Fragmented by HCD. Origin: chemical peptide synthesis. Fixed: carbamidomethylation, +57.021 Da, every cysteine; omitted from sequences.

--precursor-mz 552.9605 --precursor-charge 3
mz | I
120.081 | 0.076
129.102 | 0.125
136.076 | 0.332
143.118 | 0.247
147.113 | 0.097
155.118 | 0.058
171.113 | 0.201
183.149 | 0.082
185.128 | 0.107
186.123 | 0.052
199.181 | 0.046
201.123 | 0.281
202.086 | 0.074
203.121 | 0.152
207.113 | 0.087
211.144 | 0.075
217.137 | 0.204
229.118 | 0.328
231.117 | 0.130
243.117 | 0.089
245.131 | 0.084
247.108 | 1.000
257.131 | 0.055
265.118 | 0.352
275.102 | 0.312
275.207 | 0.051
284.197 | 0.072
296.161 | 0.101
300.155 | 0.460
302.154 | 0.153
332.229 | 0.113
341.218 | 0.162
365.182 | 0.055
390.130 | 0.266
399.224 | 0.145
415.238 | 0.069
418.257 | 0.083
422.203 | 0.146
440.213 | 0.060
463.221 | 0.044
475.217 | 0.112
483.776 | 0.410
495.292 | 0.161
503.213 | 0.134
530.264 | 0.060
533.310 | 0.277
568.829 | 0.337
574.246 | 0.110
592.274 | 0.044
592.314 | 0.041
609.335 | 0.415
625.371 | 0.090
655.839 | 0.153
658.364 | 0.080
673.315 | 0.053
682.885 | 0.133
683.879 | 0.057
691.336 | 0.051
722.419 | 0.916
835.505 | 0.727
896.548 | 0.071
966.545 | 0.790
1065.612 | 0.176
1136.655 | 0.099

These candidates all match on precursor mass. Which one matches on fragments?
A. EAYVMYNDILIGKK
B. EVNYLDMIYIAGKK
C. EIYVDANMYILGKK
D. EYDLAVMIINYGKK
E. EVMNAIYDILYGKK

D. Matched b and y ions: 4 for A, 4 for B, 6 for C, 17 for D and 5 for E.

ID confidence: almost certain
Labelled peaks:
m/z 147.113: y1
m/z 275.207: y2
m/z 332.229: y3
m/z 495.292: y4
m/z 609.335: y5
m/z 722.419: y6
m/z 835.505: y7
m/z 418.257: y7^2
m/z 966.545: y8
m/z 483.776: y8^2
m/z 1065.612: y9
m/z 533.310: y9^2
m/z 1136.655: y10
m/z 568.829: y10^2
m/z 625.371: y11^2
m/z 682.885: y12^2
m/z 691.336: b6
m/z 129.102: y1-H2O
m/z 592.314: y5-NH3
m/z 275.102: b2-H2O
m/z 390.130: b3-H2O
m/z 503.213: b4-H2O
m/z 574.246: b5-H2O
m/z 673.315: b6-H2O
m/z 265.118: a2
m/z 143.118: int. AV-CO
m/z 171.113: int. AV
m/z 185.128: int. LA
m/z 186.123: int. GK
m/z 201.123: int. DL-CO
m/z 203.121: int. VM-CO
m/z 217.137: int. MI-CO
m/z 229.118: int. DL
m/z 231.117: int. VM
m/z 245.131: int. MI
m/z 284.197: int. LAV
m/z 300.155: int. DLA
m/z 302.154: int. AVM
m/z 341.218: int. IIN
m/z 399.224: int. DLAV
m/z 415.238: int. LAVM
m/z 463.221: int. YDLA
m/z 136.076: immonium Y